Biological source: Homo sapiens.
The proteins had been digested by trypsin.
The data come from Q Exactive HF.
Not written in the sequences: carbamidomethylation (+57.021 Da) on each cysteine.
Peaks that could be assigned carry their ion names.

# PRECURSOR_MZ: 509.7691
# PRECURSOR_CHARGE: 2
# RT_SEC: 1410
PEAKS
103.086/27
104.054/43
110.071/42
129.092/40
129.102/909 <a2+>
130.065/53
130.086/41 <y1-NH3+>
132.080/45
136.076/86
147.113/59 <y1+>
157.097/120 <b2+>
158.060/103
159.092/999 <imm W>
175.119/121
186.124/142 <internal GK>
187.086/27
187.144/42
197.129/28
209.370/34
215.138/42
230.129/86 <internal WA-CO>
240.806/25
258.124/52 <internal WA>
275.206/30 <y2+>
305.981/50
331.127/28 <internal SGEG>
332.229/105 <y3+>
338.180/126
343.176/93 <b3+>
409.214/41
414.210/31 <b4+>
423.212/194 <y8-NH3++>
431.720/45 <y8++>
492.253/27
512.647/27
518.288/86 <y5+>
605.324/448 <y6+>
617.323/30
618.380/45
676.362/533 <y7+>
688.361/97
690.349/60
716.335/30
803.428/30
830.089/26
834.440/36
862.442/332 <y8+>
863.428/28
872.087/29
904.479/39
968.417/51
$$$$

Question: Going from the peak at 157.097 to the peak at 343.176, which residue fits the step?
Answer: The distance between the peaks is 186.079, which fits the residue mass of tryptophan (W), 186.079.

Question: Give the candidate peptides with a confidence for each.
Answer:
#1 GVWASGEGKK, probability 99%

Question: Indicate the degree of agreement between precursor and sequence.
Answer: Expected m/z 509.7694; deviation -0.7 ppm.

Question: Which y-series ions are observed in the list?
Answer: y1, y2, y3, y5, y6, y7 and y8.

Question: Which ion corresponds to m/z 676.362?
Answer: The ion y7+ accounts for m/z 676.362: the last 7 residues (ASGEGKK), charge 1+.